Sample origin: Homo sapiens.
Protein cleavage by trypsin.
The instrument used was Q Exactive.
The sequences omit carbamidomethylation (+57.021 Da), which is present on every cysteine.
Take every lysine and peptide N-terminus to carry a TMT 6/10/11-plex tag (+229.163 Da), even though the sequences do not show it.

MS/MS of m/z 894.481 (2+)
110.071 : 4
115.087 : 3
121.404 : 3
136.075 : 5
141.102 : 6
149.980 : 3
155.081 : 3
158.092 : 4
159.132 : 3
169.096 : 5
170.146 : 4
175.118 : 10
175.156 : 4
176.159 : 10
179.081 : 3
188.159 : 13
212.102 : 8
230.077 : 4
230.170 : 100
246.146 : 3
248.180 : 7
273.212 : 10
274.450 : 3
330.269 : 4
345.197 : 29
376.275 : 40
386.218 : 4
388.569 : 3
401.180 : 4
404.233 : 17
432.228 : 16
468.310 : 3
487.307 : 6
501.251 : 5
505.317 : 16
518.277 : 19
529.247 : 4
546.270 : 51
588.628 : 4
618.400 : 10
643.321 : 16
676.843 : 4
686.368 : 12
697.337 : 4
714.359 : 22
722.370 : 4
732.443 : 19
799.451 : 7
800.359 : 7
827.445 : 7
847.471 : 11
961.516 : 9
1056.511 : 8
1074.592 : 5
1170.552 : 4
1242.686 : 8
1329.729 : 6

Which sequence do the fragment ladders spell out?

Charge 2+ and m/z 894.481 put the neutral mass of the precursor at 1786.947 Da.

y series, C-terminal residue first, counted from water plus a proton (19.018):
y1 376.275: +357.257 = K(+229.16)
y2 505.317: +129.042 = E
y3 618.400: +113.083 = L/I
y4 732.443: +114.043 = N
y5 847.471: +115.028 = D
y6 961.516: +114.045 = N
y7 1074.592: +113.076 = L/I
y9 1242.686: +168.094 = perhaps A + P (order unknown)
Remaining mass between the last y ion and MH+: 545.27 = an unresolved gap

The b ladder begins at 1.007 (a proton) and is read from the N-terminus:
b1 345.197: +344.190 = perhaps D, after taking off the terminal +229.16
b2 432.228: +87.031 = S
b3 546.270: +114.042 = N
b4 643.321: +97.051 = P
b5 714.359: +71.038 = A
b6 827.445: +113.086 = L/I
b8 1056.511: +229.066 = perhaps D + N (order unknown)
b9 1170.552: +114.041 = N
How far from the last b ion to MH+ minus water? 599.39 = an unresolved gap

That gives <344.190>SNPALNDNLEK; these steps do not settle the rest. L stands for leucine or isoleucine, which have the same mass.

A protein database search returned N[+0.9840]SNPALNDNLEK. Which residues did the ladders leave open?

344.190 = [+229.1629]-N[+0.9840] (calculated 344.190)
The peptide's calculated mass is 1786.947 Da.

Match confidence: 0.99
Peak labels:
mz,ion
141.10,int PA-CO
169.10,int PA
212.10,int NP
230.08,int ND
230.17,tag ion
345.20,b1
376.28,y1
404.23,a2
432.23,b2
487.31,y2-H2O
505.32,y2
518.28,a3
529.25,b3-NH3
546.27,b3
618.40,y3
643.32,b4
686.37,a5
697.34,b5-NH3
714.36,b5
732.44,y4
799.45,a6
827.45,b6
847.47,y5
961.52,y6
1056.51,b8
1074.59,y7
1170.55,b9
1242.69,y9